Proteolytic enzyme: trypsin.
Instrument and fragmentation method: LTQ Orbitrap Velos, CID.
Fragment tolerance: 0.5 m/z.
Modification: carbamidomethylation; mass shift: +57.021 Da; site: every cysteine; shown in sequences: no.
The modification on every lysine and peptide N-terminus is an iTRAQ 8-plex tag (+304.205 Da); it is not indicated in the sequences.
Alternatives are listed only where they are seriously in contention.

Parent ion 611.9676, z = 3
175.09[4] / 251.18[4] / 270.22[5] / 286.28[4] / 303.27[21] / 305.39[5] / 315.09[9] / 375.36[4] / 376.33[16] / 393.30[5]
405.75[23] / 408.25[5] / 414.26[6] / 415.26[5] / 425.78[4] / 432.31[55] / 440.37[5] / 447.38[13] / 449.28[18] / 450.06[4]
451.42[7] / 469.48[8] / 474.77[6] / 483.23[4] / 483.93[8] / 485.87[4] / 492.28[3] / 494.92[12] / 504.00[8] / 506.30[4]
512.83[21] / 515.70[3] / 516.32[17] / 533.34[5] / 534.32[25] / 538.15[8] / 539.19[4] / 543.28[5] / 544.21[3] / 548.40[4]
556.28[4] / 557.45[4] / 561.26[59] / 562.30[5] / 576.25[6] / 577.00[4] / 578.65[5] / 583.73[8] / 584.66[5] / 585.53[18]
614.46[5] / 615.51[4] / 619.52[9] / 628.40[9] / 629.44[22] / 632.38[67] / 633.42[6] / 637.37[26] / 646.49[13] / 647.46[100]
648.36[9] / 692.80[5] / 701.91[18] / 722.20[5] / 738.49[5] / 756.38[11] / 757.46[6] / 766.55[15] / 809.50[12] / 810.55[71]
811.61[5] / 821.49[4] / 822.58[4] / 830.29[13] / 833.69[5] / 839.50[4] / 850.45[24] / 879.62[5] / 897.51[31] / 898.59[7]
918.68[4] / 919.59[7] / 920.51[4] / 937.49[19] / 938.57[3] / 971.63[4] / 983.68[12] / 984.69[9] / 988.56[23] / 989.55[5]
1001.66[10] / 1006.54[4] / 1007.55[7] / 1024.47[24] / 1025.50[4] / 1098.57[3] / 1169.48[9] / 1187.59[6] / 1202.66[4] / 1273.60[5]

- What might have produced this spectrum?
  AASIYSSW[+31.9898]AEEQR - 90%

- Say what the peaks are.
  303.27 y(2), 376.33 b(1), 414.26 y(3)-H2O, 425.78 y(6)++, 432.31 y(3), 447.38 b(2), 449.28 b(6)++, 483.93 b(7)-H2O++, 512.83 y(8)++, 516.32 b(3)-H2O, 534.32 b(3), 561.26 y(4), 562.30 y(4) M+1, 585.53 y(9)-H2O++, 614.46 y(5)-H2O, 619.52 a(4), 628.40 b(9)-H2O++, 629.44 b(4)-H2O, 632.38 y(5), 633.42 y(5) M+1, 637.37 b(9)++, 647.46 b(4), 648.36 b(4) M+1, 701.91 b(10)++, 766.55 b(11)++, 810.55 b(5), 811.61 b(5) M+1, 830.29 b(12)++, 850.45 y(6), 897.51 b(6), 898.59 b(6) M+1, 937.49 y(7), 938.57 y(7) M+1, 1006.54 y(8)-H2O, 1024.47 y(8), 1025.50 y(8) M+1, 1187.59 y(9), 1202.66 b(8)

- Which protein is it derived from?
  Golgi brefeldin A resistant guanine nucleotide exchange factor 1 (Gbf1, F1M8X9, Rattus norvegicus), residues 1512 to 1524.

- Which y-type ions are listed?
  y2, y3, y4, y5, y6, y7, y8 and y9.